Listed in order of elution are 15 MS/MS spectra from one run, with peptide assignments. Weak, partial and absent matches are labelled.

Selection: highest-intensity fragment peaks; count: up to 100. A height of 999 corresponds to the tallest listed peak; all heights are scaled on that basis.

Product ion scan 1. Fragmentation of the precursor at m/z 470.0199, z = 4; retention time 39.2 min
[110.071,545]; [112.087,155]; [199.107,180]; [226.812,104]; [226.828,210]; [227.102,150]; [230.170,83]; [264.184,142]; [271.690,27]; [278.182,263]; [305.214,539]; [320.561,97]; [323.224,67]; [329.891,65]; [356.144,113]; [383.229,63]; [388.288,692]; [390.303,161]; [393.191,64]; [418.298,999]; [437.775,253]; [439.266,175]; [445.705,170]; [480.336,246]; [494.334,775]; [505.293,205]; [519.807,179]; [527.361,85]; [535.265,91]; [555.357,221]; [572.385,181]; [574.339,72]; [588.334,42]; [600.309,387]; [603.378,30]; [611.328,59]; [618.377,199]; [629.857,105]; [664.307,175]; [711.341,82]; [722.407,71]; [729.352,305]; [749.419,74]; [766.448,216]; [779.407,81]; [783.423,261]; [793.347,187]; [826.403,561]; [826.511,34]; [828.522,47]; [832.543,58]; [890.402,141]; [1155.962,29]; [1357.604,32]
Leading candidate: [+304.2071]-LHK[+304.2071]PEEAAAM[+15.9949]R [very high, 99%]
Modified residues: a TMTpro tag on the N-terminus, a TMTpro tag on K3 and oxidation on M10 | Calculated mass: 1876.0486 Da | Explained intensity: 57% | Bonds covered: 7 of 10 | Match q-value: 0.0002 | Stretches of unproven order: A9-R11
Ion assignments:
m/z 110.071: imm(H)
m/z 112.087: imm(R-NH3)
m/z 278.182: b2++
m/z 305.214: whole tag
m/z 329.891: b3+++
m/z 356.144: PEE internal
m/z 390.303: a1
m/z 393.191: y3
m/z 418.298: b1
m/z 445.705: y8++
m/z 494.334: b3++
m/z 527.361: a2
m/z 535.265: y5
m/z 555.357: b2
m/z 600.309: y6-CH4SO
m/z 664.307: y6
m/z 729.352: y7-CH4SO
m/z 793.347: y7
m/z 826.403: y8-CH4SO
m/z 890.402: y8

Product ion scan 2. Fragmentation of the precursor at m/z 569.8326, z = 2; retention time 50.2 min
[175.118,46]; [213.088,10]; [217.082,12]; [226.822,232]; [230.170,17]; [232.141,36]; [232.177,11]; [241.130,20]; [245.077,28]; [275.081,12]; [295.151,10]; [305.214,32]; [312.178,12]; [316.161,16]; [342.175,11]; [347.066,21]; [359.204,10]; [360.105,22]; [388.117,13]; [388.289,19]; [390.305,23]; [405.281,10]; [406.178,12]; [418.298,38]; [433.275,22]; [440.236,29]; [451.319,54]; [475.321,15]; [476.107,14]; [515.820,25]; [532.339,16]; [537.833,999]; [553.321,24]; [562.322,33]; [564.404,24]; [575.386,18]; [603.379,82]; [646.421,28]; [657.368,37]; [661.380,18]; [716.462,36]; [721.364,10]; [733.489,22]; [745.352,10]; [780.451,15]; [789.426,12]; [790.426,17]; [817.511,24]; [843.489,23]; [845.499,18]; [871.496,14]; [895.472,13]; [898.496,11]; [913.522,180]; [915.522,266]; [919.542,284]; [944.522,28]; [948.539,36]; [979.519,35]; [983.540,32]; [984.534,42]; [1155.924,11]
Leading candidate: [+304.2071]-IGQLTM[+15.9949]R [high, 90%]
Modified residues: a TMTpro tag on the N-terminus and oxidation on M6 | Calculated mass: 1137.6501 Da | Explained intensity: 43% | Bonds covered: 6 of 6 | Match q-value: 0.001 | Stretches of unproven order: none
Ion assignments:
m/z 175.118: y1
m/z 305.214: whole tag
m/z 359.204: y3-CH4SO
m/z 390.305: a1
m/z 406.178: y3-NH3
m/z 418.298: b1
m/z 475.321: b2
m/z 537.833: precursor-CH4SO++
m/z 575.386: a3
m/z 603.379: b3
m/z 657.368: y6-CH4SO
m/z 716.462: b4
m/z 721.364: y6
m/z 817.511: b5

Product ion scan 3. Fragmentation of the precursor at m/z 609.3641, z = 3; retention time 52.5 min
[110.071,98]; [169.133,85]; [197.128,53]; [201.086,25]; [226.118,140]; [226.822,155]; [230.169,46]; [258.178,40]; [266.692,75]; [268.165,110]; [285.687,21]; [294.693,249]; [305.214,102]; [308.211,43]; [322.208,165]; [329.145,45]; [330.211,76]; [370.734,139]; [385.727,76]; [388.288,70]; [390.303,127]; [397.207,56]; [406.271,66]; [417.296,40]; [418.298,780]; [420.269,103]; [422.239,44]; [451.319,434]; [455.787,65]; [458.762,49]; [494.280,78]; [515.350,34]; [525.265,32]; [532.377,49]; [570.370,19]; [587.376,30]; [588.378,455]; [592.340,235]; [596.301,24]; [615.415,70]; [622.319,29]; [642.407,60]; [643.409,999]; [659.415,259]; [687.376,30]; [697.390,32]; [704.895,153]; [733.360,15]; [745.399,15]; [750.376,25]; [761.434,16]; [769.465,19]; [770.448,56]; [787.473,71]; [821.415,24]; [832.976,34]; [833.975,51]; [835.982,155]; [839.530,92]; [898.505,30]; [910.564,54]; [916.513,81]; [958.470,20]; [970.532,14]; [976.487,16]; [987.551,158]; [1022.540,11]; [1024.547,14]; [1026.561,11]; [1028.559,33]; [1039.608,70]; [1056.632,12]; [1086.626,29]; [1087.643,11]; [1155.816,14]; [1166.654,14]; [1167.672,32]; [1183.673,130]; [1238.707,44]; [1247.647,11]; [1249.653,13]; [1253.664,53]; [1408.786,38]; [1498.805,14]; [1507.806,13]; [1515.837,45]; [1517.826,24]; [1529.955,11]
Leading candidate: [+304.2071]-LPQPVAEQAHK[+304.2071] [very high, 99%]
Modified residues: a TMTpro tag on the N-terminus and a TMTpro tag on K11 | Calculated mass: 1825.0707 Da | Explained intensity: 76% | Bonds covered: 10 of 10 | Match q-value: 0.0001 | Stretches of unproven order: none
Ion assignments:
m/z 110.071: imm(H)
m/z 169.133: PV-CO internal
m/z 197.128: PV internal
m/z 201.086: AE internal
m/z 226.118: PQ internal
m/z 268.165: PVA internal
m/z 294.693: y2++
m/z 305.214: whole tag
m/z 329.145: AEQ internal
m/z 330.211: y3++
m/z 385.727: y4-NH3++
m/z 390.303: a1
m/z 397.207: PVAE internal
m/z 418.298: b1
m/z 422.239: PQPV internal
m/z 451.319: y1
m/z 458.762: y5++
m/z 494.280: y6++
m/z 515.350: b2
m/z 525.265: PVAEQ internal
m/z 570.370: y2-H2O
m/z 588.378: y2
m/z 592.340: y8++
m/z 596.301: PVAEQA internal
m/z 615.415: a3
m/z 622.319: PQPVAE internal
m/z 643.409: b3
m/z 659.415: y3
m/z 704.895: y10++
m/z 769.465: y4-H2O
m/z 770.448: y4-NH3
m/z 787.473: y4
m/z 839.530: b5
m/z 898.505: y5-H2O
m/z 910.564: b6
m/z 916.513: y5
m/z 970.532: y6-NH3
m/z 987.551: y6
m/z 1039.608: b7
m/z 1086.626: y7
m/z 1166.654: y8-NH3
m/z 1167.672: b8
m/z 1183.673: y8
m/z 1238.707: b9
m/z 1408.786: y10

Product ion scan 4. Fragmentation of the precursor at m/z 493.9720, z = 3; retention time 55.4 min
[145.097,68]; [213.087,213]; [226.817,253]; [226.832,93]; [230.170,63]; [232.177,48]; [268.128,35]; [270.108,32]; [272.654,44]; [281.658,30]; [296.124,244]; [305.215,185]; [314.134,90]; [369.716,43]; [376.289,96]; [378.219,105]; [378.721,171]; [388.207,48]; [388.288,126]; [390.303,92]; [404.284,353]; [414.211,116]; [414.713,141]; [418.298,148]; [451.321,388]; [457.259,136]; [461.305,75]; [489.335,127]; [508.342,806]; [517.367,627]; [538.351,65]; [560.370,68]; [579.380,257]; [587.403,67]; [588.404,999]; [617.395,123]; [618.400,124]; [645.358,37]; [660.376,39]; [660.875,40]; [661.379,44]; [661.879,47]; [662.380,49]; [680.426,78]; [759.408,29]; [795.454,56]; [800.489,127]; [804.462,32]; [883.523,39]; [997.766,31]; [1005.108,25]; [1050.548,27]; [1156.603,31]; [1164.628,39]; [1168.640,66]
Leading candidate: [+304.2071]-VLAPDTAGK[+304.2071] [very high, 99%]
Modified residues: a TMTpro tag on the N-terminus and a TMTpro tag on K9 | Calculated mass: 1478.8954 Da | Explained intensity: 60% | Bonds covered: 8 of 8 | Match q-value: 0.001 | Stretches of unproven order: none
Ion assignments:
m/z 213.087: PD internal
m/z 296.124: PDT-H2O internal
m/z 305.215: whole tag
m/z 314.134: PDT internal
m/z 376.289: a1
m/z 404.284: b1
m/z 451.321: y1
m/z 508.342: y2
m/z 517.367: b2
m/z 579.380: y3
m/z 588.404: b3
m/z 680.426: y4
m/z 795.454: y5
m/z 800.489: b5
m/z 883.523: b6-H2O

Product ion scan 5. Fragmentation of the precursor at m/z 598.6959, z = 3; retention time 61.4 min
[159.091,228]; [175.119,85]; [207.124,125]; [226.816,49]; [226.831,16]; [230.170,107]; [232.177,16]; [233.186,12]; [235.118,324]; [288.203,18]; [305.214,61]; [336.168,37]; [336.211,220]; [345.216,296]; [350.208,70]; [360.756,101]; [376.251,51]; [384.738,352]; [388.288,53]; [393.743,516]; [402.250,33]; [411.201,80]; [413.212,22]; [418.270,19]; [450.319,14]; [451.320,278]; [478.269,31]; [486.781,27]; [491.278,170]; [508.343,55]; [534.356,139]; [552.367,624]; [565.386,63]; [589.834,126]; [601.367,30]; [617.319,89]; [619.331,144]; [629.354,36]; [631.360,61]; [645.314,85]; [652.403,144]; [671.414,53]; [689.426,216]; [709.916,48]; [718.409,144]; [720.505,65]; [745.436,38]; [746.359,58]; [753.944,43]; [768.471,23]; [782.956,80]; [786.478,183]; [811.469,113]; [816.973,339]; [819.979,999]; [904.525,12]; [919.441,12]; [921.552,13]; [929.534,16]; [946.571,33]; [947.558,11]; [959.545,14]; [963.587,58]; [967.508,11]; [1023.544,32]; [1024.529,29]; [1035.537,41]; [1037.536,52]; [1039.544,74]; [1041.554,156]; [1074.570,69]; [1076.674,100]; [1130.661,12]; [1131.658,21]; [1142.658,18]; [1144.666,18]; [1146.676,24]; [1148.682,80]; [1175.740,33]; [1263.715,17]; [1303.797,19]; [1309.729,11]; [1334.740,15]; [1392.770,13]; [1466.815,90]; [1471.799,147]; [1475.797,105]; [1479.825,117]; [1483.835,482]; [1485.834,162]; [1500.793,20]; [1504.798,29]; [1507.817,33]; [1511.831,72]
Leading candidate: [+304.2071]-ADQVLQDK[+304.2071]LR [high, 90%]
Modified residues: a TMTpro tag on the N-terminus and a TMTpro tag on K8 | Calculated mass: 1793.0656 Da | Explained intensity: 15% | Bonds covered: 9 of 9 | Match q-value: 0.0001 | Stretches of unproven order: none
Ion assignments:
m/z 175.119: y1
m/z 288.203: y2
m/z 305.214: whole tag
m/z 360.756: y3++
m/z 376.251: b1
m/z 418.270: y4++
m/z 491.278: b2
m/z 619.331: b3
m/z 652.403: y8++
m/z 709.916: y9++
m/z 718.409: b4
m/z 720.505: y3
m/z 745.436: b8-NH3++
m/z 753.944: b8++
m/z 946.571: y5-NH3
m/z 959.545: b6
m/z 963.587: y5
m/z 1074.570: b7
m/z 1076.674: y6
m/z 1175.740: y7
m/z 1303.797: y8

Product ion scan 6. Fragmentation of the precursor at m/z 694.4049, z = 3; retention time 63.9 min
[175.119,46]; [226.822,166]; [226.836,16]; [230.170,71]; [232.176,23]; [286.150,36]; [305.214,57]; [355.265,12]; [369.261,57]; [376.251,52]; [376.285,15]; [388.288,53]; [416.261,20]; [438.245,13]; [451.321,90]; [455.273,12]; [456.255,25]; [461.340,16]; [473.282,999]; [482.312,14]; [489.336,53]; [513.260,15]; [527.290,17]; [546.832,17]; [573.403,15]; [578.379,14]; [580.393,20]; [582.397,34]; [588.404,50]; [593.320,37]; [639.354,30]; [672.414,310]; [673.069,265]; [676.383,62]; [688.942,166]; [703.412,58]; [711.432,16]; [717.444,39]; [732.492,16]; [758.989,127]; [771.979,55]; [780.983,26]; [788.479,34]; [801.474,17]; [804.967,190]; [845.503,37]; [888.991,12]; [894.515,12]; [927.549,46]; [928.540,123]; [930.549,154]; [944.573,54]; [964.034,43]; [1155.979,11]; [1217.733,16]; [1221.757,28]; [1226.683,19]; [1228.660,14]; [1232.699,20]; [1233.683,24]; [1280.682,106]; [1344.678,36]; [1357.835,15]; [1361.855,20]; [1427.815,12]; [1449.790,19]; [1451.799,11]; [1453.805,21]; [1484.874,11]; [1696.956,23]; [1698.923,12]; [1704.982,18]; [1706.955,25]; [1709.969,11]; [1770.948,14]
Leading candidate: [+304.2071]-K[+304.2071]PEEIEALM[+15.9949]VAAR [high, 90%]
Modified residues: a TMTpro tag on the N-terminus, a TMTpro tag on K1 and oxidation on M9 | Calculated mass: 2080.1848 Da | Explained intensity: 17% | Bonds covered: 6 of 12 | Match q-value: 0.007 | Stretches of unproven order: P2-E3, I5-A7, L8-M9, V10-A12
Ion assignments:
m/z 175.119: y1
m/z 305.214: whole tag
m/z 369.261: b1++
m/z 416.261: y4
m/z 482.312: b3++
m/z 546.832: b4++
m/z 673.069: precursor-CH4SO+++
m/z 676.383: y6
m/z 703.412: b7++
m/z 1280.682: y12-CH4SO
m/z 1344.678: y12

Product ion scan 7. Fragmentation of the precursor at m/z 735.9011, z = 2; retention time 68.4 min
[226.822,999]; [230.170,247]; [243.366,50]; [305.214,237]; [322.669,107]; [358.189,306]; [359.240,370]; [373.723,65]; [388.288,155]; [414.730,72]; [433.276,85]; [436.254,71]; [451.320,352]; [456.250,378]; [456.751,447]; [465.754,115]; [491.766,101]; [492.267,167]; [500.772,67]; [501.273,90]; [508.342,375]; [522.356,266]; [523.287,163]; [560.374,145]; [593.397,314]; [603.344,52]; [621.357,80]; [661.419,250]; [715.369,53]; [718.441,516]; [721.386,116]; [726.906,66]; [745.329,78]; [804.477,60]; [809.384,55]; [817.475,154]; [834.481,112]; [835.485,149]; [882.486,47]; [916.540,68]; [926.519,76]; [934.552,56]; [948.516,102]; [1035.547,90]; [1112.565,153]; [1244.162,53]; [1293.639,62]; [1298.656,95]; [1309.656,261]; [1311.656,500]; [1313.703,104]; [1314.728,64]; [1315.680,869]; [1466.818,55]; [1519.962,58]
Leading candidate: [+304.2071]-MSPTIYDIAR [very high, 99%]
Modified residues: a TMTpro tag on the N-terminus | Calculated mass: 1469.7873 Da | Explained intensity: 14% | Bonds covered: 4 of 9 | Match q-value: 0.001 | Stretches of unproven order: P3-T4, I5-D7, I8-R10
Ion assignments:
m/z 305.214: whole tag
m/z 359.240: y3
m/z 436.254: b1
m/z 465.754: y8-H2O++
m/z 523.287: b2
m/z 721.386: b4
m/z 948.516: y8
m/z 1035.547: y9
m/z 1112.565: b7

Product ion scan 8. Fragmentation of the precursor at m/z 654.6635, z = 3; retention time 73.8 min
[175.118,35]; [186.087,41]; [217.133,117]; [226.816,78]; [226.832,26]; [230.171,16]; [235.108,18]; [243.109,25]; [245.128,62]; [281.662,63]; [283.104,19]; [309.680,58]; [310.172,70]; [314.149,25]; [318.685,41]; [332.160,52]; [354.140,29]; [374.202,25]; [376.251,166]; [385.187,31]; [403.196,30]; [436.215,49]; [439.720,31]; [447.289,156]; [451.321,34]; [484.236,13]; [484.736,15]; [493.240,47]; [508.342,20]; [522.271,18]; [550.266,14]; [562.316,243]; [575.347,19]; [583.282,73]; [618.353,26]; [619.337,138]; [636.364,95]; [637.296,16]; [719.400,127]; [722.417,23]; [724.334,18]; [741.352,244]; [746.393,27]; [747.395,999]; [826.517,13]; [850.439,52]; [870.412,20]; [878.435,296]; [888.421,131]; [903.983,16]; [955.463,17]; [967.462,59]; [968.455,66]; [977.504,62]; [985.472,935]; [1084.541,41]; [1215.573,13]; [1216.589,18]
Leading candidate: [+304.2071]-AADGQMVPFSAFSSSR [very high, 99%]
Modified residues: a TMTpro tag on the N-terminus | Calculated mass: 1960.9638 Da | Explained intensity: 83% | Bonds covered: 12 of 15 | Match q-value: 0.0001 | Stretches of unproven order: S10-A11
Ion assignments:
m/z 175.118: y1
m/z 186.087: GQ internal
m/z 217.133: PF-CO internal
m/z 235.108: FS internal
m/z 245.128: PF internal
m/z 332.160: y3-NH3
m/z 376.251: b1
m/z 403.196: PFSA internal
m/z 436.215: y4
m/z 447.289: b2
m/z 484.236: y9-H2O++
m/z 493.240: y9++
m/z 550.266: PFSAF internal
m/z 562.316: b3
m/z 583.282: y5
m/z 619.337: b4
m/z 637.296: y6-NH3
m/z 719.400: a5
m/z 741.352: y7
m/z 747.395: b5
m/z 850.439: a6
m/z 870.412: y8-H2O
m/z 878.435: b6
m/z 888.421: y8
m/z 967.462: y9-H2O
m/z 968.455: y9-NH3
m/z 977.504: b7
m/z 985.472: y9
m/z 1084.541: y10
m/z 1215.573: y11

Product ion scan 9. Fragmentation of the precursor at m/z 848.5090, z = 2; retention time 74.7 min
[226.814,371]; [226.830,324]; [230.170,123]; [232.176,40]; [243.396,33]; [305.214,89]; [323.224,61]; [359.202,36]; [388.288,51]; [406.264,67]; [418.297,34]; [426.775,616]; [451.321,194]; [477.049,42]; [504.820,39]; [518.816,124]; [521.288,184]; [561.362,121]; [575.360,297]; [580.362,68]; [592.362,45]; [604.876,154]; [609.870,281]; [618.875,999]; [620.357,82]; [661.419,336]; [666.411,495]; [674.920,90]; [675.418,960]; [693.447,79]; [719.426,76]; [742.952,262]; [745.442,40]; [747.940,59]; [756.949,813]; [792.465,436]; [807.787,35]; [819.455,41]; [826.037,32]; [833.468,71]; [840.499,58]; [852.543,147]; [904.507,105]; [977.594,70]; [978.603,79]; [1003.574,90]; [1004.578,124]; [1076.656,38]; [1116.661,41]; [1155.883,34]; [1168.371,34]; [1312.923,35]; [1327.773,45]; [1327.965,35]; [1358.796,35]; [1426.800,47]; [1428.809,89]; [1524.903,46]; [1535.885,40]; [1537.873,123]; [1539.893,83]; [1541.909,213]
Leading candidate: [+304.2071]-TDVVNAVLEK[+304.2071] [high, 90%]
Modified residues: a TMTpro tag on the N-terminus and a TMTpro tag on K10 | Calculated mass: 1695.0064 Da | Explained intensity: 14% | Bonds covered: 9 of 9 | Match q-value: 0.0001 | Stretches of unproven order: none
Ion assignments:
m/z 305.214: whole tag
m/z 406.264: b1
m/z 451.321: y1
m/z 521.288: b2
m/z 580.362: y2
m/z 592.362: a3
m/z 620.357: b3
m/z 693.447: y3
m/z 719.426: b4
m/z 833.468: b5
m/z 904.507: b6
m/z 977.594: y6
m/z 978.603: y6 isotope
m/z 1003.574: b7
m/z 1076.656: y7
m/z 1116.661: b8

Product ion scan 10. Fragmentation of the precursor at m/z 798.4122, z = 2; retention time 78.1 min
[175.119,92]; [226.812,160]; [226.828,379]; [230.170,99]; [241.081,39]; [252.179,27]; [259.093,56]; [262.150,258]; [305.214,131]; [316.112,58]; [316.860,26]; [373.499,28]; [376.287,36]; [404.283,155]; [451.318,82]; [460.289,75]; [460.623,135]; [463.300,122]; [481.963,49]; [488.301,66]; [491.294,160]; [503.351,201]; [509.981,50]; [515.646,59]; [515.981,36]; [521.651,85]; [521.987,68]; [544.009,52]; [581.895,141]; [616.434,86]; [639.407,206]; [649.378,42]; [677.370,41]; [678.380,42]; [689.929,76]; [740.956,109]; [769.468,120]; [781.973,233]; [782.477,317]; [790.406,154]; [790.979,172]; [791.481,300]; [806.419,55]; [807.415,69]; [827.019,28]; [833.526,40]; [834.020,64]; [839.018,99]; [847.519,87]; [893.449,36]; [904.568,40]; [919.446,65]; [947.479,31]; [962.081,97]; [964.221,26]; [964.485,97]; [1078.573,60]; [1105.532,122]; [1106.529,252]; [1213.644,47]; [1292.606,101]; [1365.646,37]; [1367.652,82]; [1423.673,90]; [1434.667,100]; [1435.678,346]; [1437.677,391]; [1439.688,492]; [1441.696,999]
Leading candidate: [+304.2071]-WWESALQESR [high, 90%]
Modified residues: a TMTpro tag on the N-terminus | Calculated mass: 1594.8064 Da | Explained intensity: 16% | Bonds covered: 7 of 9 | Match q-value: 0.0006 | Stretches of unproven order: L6-E8
Ion assignments:
m/z 175.119: y1
m/z 262.150: y2
m/z 305.214: whole tag
m/z 463.300: a1
m/z 491.294: b1
m/z 649.378: a2
m/z 677.370: b2
m/z 790.406: y7
m/z 806.419: b3
m/z 893.449: b4
m/z 919.446: y8
m/z 964.485: b5
m/z 1105.532: y9

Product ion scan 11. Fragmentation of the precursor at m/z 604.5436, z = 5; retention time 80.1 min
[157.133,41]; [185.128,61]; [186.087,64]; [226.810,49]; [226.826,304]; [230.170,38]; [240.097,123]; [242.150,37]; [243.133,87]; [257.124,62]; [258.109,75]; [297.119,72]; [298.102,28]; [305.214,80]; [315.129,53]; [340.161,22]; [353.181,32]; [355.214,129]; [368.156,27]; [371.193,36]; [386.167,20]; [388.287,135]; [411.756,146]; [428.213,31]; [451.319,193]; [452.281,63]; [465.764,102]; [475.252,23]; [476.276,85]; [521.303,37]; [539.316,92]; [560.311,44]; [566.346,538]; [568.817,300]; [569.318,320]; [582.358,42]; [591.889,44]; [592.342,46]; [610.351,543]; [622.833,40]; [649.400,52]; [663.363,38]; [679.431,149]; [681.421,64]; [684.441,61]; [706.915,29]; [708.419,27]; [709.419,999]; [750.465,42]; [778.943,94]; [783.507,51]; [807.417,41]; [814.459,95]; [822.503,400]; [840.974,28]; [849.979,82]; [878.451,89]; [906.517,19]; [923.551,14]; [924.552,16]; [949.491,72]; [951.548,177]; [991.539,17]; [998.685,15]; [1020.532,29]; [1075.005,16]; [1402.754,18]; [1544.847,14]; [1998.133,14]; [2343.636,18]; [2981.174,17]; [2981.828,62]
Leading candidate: [+304.2071]-FSAVLEQGAIAAGSDDK[+304.2071]AIDK[+304.2071] [very high, 99%]
Modified residues: a TMTpro tag on the N-terminus, a TMTpro tag on K17 and a TMTpro tag on K21 | Calculated mass: 3017.6855 Da | Explained intensity: 67% | Bonds covered: 17 of 20 | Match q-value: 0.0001 | Stretches of unproven order: Q7-A9, G13-S14
Ion assignments:
m/z 157.133: AI-CO internal
m/z 185.128: AI internal
m/z 186.087: QG internal
m/z 240.097: EQ-H2O internal
m/z 242.150: GAI internal
m/z 243.133: LE internal
m/z 257.124: QGA internal
m/z 258.109: EQ internal
m/z 297.119: EQG-H2O internal
m/z 305.214: whole tag
m/z 315.129: EQG internal
m/z 353.181: LEQ-H2O internal
m/z 371.193: LEQ internal
m/z 386.167: EQGA internal
m/z 428.213: LEQG internal
m/z 451.319: y1
m/z 452.281: b1
m/z 521.303: b2-H2O
m/z 539.316: b2
m/z 566.346: y2
m/z 582.358: a3
m/z 591.889: y5++
m/z 592.342: b3-H2O
m/z 610.351: b3
m/z 649.400: y6++
m/z 663.363: DDK[+304.2071] internal
m/z 679.431: y3
m/z 681.421: a4
m/z 706.915: y7++
m/z 709.419: b4
m/z 750.465: y4
m/z 778.943: y9++
m/z 814.459: y10++
m/z 822.503: b5
m/z 840.974: y11-H2O++
m/z 849.979: y11++
m/z 906.517: y12++
m/z 923.551: a6
m/z 924.552: a6 isotope
m/z 951.548: b6

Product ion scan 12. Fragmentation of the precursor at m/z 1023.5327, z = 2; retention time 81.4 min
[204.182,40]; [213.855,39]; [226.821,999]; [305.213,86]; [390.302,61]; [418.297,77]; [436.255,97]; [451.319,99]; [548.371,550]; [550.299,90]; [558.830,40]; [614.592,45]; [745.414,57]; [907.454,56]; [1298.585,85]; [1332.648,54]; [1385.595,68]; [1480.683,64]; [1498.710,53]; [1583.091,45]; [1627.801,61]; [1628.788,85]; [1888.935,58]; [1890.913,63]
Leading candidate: [+304.2071]-MNNGWDEFSIPK[+304.2071] [very high, 99%]
Modified residues: a TMTpro tag on the N-terminus and a TMTpro tag on K12 | Calculated mass: 2045.0537 Da | Explained intensity: 42% | Bonds covered: 7 of 11 | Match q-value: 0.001 | Stretches of unproven order: N3-W5, D6-F8
Ion assignments:
m/z 305.213: whole tag
m/z 436.255: b1
m/z 451.319: y1
m/z 548.371: y2
m/z 550.299: b2
m/z 907.454: b5
m/z 1298.585: b8
m/z 1385.595: b9
m/z 1480.683: b10-H2O
m/z 1498.710: b10

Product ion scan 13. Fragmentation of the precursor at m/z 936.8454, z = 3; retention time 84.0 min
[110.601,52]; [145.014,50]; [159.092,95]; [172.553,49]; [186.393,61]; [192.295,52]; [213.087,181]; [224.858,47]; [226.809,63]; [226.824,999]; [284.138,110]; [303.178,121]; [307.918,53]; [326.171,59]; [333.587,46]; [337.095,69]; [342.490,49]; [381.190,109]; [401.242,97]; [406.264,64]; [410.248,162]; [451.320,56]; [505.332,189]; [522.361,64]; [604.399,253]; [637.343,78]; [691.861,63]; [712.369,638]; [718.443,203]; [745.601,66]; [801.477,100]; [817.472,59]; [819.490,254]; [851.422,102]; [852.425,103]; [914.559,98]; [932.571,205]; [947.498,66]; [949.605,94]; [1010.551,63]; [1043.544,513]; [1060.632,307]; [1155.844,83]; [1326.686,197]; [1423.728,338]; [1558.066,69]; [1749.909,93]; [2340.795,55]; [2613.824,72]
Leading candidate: [+304.2071]-TVVNTLQPDLPPWPATGTIAEQR [very high, 99%]
Modified residues: a TMTpro tag on the N-terminus | Calculated mass: 2807.5142 Da | Explained intensity: 57% | Bonds covered: 11 of 22 | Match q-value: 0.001 | Stretches of unproven order: P8-L10, P12-W13, P14-E21, Q22-R23
Ion assignments:
m/z 159.092: imm(W)
m/z 213.087: PD internal
m/z 284.138: PW internal
m/z 303.178: y2
m/z 326.171: PDL internal
m/z 381.190: PPW internal
m/z 406.264: b1
m/z 505.332: b2
m/z 604.399: b3
m/z 712.369: y13++
m/z 718.443: b4
m/z 801.477: b5-H2O
m/z 819.490: b5
m/z 914.559: b6-H2O
m/z 932.571: b6
m/z 1043.544: y10
m/z 1060.632: b7
m/z 1326.686: y12
m/z 1423.728: y13

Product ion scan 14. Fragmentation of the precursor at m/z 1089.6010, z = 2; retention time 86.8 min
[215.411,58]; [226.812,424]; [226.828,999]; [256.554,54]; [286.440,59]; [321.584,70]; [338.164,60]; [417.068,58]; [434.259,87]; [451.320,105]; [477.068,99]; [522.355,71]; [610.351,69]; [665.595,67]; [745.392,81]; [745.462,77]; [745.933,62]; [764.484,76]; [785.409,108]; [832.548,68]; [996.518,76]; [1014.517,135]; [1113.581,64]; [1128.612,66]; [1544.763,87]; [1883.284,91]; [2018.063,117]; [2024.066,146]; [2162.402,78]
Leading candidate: [+304.2071]-EGFFTQLATDELAK[+304.2071] [high, 90%]
Modified residues: a TMTpro tag on the N-terminus and a TMTpro tag on K14 | Calculated mass: 2177.1865 Da | Explained intensity: 20% | Bonds covered: 6 of 13 | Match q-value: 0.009 | Stretches of unproven order: G2-F4, T5-Q6, L7-D10, E11-L12
Ion assignments:
m/z 434.259: b1
m/z 451.320: y1
m/z 522.355: y2
m/z 610.351: a3
m/z 764.484: y4
m/z 785.409: b4
m/z 996.518: b6-H2O
m/z 1014.517: b6

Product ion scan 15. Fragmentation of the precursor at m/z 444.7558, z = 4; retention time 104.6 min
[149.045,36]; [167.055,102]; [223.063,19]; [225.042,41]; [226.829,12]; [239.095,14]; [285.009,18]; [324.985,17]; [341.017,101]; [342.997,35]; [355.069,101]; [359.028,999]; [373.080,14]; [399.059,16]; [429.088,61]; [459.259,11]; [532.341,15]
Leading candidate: [+304.2071]-LNAVPTTAYPTPAR [low, 60%]
Ion assignments:
m/z 532.341: b2

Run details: The protease used was trypsin. Spectra were acquired on Orbitrap Fusion Lumos.